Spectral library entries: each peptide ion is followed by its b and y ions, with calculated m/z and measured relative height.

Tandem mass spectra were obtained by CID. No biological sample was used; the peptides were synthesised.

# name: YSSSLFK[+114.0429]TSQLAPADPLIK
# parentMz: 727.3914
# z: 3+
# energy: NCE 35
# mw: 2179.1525
Ion m/z | Intensity | Annotation
377.229 | 100 | y7++
412.747 | 40 | y8++
470.334 | 100 | y4
533.319 | 10 | y10++
538.251 | 40 | b5
576.835 | 10 | y11++
585.361 | 20 | y5
622.301 | 40 | b10++
627.359 | 30 | y12++
656.398 | 30 | y6
678.843 | 70 | b11++
685.319 | 100 | b6
714.362 | 270 | b12++
748.428 | 30 | y13++
753.451 | 1000 | y7
821.962 | 110 | y14++
824.488 | 230 | y8
855.920 | 40 | b15++
878.504 | 20 | y15++
922.020 | 20 | y16++
927.457 | 60 | b7
937.572 | 80 | y9
965.536 | 90 | y17++
1009.052 | 20 | y18++
1017.531 | 10 | b18++
1028.505 | 20 | b8
1115.537 | 10 | b9
1243.595 | 10 | b10
1427.717 | 30 | b12
//

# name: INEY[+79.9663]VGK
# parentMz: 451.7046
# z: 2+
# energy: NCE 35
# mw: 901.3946
Ion m/z | Intensity | Annotation
147.113 | 10 | y1
204.134 | 80 | y2
228.134 | 310 | b2
303.203 | 150 | y3
357.177 | 120 | b3
395.163 | 90 | y6++
546.232 | 330 | y4
600.207 | 70 | b4
675.275 | 1000 | y5
699.275 | 50 | b5
756.296 | 30 | b6
789.318 | 550 | y6
//

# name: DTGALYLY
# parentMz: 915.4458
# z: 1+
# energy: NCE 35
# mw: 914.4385
Ion m/z | Intensity | Annotation
345.140 | 20 | b4
458.225 | 100 | b5
571.313 | 40 | y4
621.288 | 400 | b6
699.371 | 20 | y6
734.372 | 1000 | b7
//

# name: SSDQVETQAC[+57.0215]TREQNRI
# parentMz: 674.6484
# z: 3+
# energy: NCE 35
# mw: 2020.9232
Ion m/z | Intensity | Annotation
290.098 | 10 | b3
402.246 | 20 | y3
408.228 | 30 | y6++
418.157 | 40 | b4
517.225 | 120 | b5
538.767 | 70 | y8++
574.285 | 120 | y9++
638.315 | 130 | y10++
646.268 | 90 | b6
659.347 | 60 | y5
688.839 | 280 | y11++
747.316 | 20 | b7
753.360 | 1000 | y12++
802.894 | 440 | y13++
810.850 | 10 | b14++
866.923 | 140 | y14++
867.871 | 30 | b15++
875.374 | 50 | b8
916.496 | 20 | y7
924.437 | 240 | y15++
946.411 | 30 | b9
//

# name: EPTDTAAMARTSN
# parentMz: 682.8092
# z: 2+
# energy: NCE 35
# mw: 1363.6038
Ion m/z | Intensity | Annotation
220.093 | 30 | y2
321.140 | 90 | y3
443.177 | 20 | b4
461.724 | 20 | y9++
477.242 | 670 | y4
519.238 | 10 | y10++
544.225 | 30 | b5
548.279 | 1000 | y5
569.761 | 60 | y11++
573.266 | 30 | b11++
615.262 | 70 | b6
616.782 | 140 | b12++
618.288 | 50 | y12++
750.356 | 790 | y7
817.340 | 60 | b8
821.393 | 450 | y8
888.377 | 70 | b9
922.441 | 150 | y9
1037.468 | 50 | y10
1044.478 | 70 | b10
1138.516 | 20 | y11
1145.526 | 20 | b11
1232.558 | 20 | b12
//

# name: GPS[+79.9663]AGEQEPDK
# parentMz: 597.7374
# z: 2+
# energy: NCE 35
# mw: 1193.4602
Ion m/z | Intensity | Annotation
262.140 | 30 | y2
322.080 | 100 | b3
359.193 | 470 | y3
373.172 | 10 | y6++
393.117 | 10 | b4
401.682 | 80 | y7++
437.201 | 30 | y8++
450.138 | 40 | b5
488.235 | 220 | y4
520.700 | 20 | y9++
569.227 | 90 | y10++
579.181 | 410 | b6
616.294 | 170 | y5
707.240 | 60 | b7
745.336 | 170 | y6
802.358 | 1000 | y7
836.282 | 80 | b8
873.395 | 260 | y8
933.335 | 20 | b9
1040.393 | 40 | y9
1048.362 | 40 | b10
//

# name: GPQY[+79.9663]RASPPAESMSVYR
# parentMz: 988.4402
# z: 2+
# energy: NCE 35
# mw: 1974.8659
Ion m/z | Intensity | Annotation
338.182 | 40 | y2
437.251 | 20 | y3
469.200 | 20 | b8++
517.726 | 30 | b9++
524.283 | 80 | y4
526.170 | 30 | b4
553.245 | 20 | b10++
568.774 | 10 | y10++
617.766 | 20 | b11++
655.323 | 80 | y5
682.271 | 80 | b5
725.859 | 100 | y13++
726.802 | 70 | b13++
742.355 | 450 | y6
753.308 | 130 | b6
770.319 | 20 | b14++
819.853 | 10 | b15++
840.340 | 210 | b7
847.374 | 120 | y14++
871.398 | 110 | y7
911.403 | 50 | y15++
937.393 | 120 | b8
942.435 | 30 | y8
959.930 | 50 | y16++
1034.446 | 20 | b9
1039.488 | 130 | y9
1105.483 | 70 | b10
1136.541 | 1000 | y10
1223.573 | 150 | y11
1234.525 | 270 | b11
1294.610 | 140 | y12
1452.598 | 60 | b13
1539.630 | 10 | b14
1638.698 | 20 | b15
1693.740 | 30 | y14
1801.761 | 60 | b16
//

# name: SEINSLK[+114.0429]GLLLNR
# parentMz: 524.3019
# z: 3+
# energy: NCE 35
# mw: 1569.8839
Ion m/z | Intensity | Annotation
217.082 | 120 | b2
258.169 | 30 | y4++
289.162 | 90 | y2
314.711 | 10 | y5++
330.166 | 50 | b3
343.221 | 20 | y6++
402.246 | 440 | y3
444.209 | 110 | b4
464.290 | 220 | y7++
472.246 | 20 | b8++
515.330 | 380 | y4
528.788 | 20 | b9++
531.241 | 30 | b5
564.348 | 70 | y9++
585.330 | 110 | b10++
621.370 | 160 | y10++
628.414 | 60 | y5
641.872 | 30 | b11++
644.325 | 80 | b6
677.912 | 1000 | y11++
685.436 | 220 | y6
742.433 | 20 | y12++
886.463 | 20 | b7
927.573 | 10 | y7
943.484 | 20 | b8
1056.568 | 30 | b9
//

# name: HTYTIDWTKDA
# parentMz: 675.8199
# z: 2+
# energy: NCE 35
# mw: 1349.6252
Ion m/z | Intensity | Annotation
205.082 | 26 | y2
239.114 | 192 | b2
333.177 | 269 | y3
402.177 | 90 | b3
434.225 | 295 | y4
459.211 | 51 | b7++
503.225 | 64 | b4
556.767 | 26 | y9++
573.783 | 115 | b9++
607.290 | 77 | y10++
616.309 | 218 | b5
620.304 | 744 | y5
631.296 | 1000 | b10++
731.336 | 487 | b6
735.331 | 192 | y6
848.415 | 51 | y7
917.415 | 282 | b7
949.463 | 128 | y8
1018.463 | 628 | b8
1112.526 | 461 | y9
1146.558 | 51 | b9
1213.573 | 218 | y10
1261.585 | 26 | b10
//

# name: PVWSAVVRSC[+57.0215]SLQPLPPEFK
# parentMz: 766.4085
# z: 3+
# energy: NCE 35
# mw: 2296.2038
Ion m/z | Intensity | Annotation
294.181 | 50 | y2
383.208 | 70 | b3
414.237 | 70 | y7++
423.224 | 10 | y3
448.261 | 30 | b8++
470.240 | 70 | b4
478.266 | 20 | y8++
491.777 | 20 | b9++
520.277 | 30 | y4
534.808 | 20 | y9++
541.277 | 90 | b5
578.324 | 20 | y10++
615.308 | 80 | b11++
617.329 | 340 | y5
640.345 | 90 | b6
658.339 | 60 | y11++
671.850 | 140 | b12++
701.855 | 100 | y12++
730.413 | 110 | y6
735.880 | 1000 | b13++
739.414 | 140 | b7
779.906 | 60 | y13++
784.406 | 40 | b14++
827.466 | 850 | y7
829.440 | 270 | y14++
840.948 | 190 | b15++
878.974 | 280 | y15++
889.475 | 30 | b16++
895.515 | 60 | b8
914.493 | 180 | y16++
938.001 | 60 | b17++
955.525 | 80 | y8
958.009 | 110 | y17++
982.547 | 40 | b9
1002.522 | 80 | b18++
1051.049 | 930 | y18++
1068.609 | 20 | y9
1076.056 | 50 | b19++
1100.583 | 90 | y19++
1142.578 | 40 | b10
1155.641 | 20 | y10
1229.609 | 20 | b11
1342.694 | 50 | b12
1470.752 | 50 | b13
//

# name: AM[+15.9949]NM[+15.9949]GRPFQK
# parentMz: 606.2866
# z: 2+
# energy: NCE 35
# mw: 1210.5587
Ion m/z | Intensity | Annotation
440.229 | 600 | y7++
469.205 | 800 | b8++
497.250 | 200 | y8++
519.293 | 800 | y4
533.234 | 600 | b9++
570.768 | 1000 | y9++
693.281 | 600 | b6
732.415 | 400 | y6
937.402 | 200 | b8
993.493 | 200 | y8
1065.460 | 200 | b9
//

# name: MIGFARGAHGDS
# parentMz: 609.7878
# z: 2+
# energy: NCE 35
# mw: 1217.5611
Ion m/z | Intensity | Annotation
221.077 | 10 | y2
245.132 | 70 | b2
272.112 | 20 | y6++
302.153 | 50 | b3
350.162 | 20 | y7++
367.194 | 20 | b7++
385.681 | 20 | y8++
415.157 | 150 | y4
449.222 | 30 | b4
459.215 | 40 | y9++
471.242 | 360 | b9++
486.194 | 60 | y5
487.726 | 310 | y10++
499.753 | 180 | b10++
520.259 | 60 | b5
543.216 | 210 | y6
544.268 | 210 | y11++
557.267 | 1000 | b11++
676.360 | 50 | b6
699.317 | 70 | y7
733.381 | 20 | b7
770.354 | 150 | y8
804.419 | 250 | b8
917.422 | 50 | y9
941.477 | 110 | b9
974.444 | 510 | y10
998.499 | 10 | b10
1087.528 | 20 | y11
//

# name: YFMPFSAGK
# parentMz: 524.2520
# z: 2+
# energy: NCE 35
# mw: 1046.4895
Ion m/z | Intensity | Annotation
311.139 | 650 | b2
362.203 | 10 | y4
369.186 | 50 | y7++
442.180 | 220 | b3
509.272 | 10 | y5
606.325 | 820 | y6
737.365 | 1000 | y7
884.433 | 40 | y8
//

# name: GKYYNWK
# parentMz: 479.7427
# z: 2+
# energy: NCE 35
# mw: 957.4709
Ion m/z | Intensity | Annotation
147.113 | 10 | y1
186.124 | 200 | b2
313.650 | 20 | b5++
333.192 | 40 | y2
349.187 | 90 | b3
447.235 | 70 | y3
451.232 | 40 | y6++
512.250 | 30 | b4
610.298 | 280 | y4
773.362 | 1000 | y5
812.373 | 40 | b6
//